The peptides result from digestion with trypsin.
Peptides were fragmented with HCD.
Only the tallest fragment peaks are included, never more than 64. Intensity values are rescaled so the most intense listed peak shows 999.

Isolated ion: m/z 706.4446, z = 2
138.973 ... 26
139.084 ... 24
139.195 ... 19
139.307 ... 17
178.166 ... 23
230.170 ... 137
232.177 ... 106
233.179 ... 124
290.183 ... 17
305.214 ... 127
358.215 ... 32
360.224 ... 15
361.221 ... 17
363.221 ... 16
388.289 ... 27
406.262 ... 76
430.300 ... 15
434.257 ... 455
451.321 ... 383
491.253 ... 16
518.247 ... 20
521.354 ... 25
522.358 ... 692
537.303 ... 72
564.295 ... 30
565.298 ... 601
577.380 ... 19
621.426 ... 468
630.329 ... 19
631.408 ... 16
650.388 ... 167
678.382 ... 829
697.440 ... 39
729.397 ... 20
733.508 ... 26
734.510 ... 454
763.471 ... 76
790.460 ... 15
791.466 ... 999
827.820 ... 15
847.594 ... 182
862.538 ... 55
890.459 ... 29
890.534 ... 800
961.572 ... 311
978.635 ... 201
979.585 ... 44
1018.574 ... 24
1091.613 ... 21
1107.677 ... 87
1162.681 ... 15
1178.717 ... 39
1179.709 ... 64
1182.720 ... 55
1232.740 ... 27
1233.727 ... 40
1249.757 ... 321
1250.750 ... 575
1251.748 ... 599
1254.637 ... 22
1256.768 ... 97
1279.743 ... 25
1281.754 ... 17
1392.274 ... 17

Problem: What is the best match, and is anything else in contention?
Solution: [TMTpro]-EMILVAK[TMTpro]
Confidence: 99%

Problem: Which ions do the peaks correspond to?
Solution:
mz,ion
791.466,b4
678.382,b3
890.534,b5
522.358,y2
565.298,b2
621.426,y3
434.257,b1
734.510,y4
451.321,y1
961.572,b6
978.635,y6
847.594,y5
650.388,a3
305.214,whole tag
763.471,a4
406.262,a1
537.303,a2
862.538,a5
697.440,precursor-H2O++
358.215,int MIL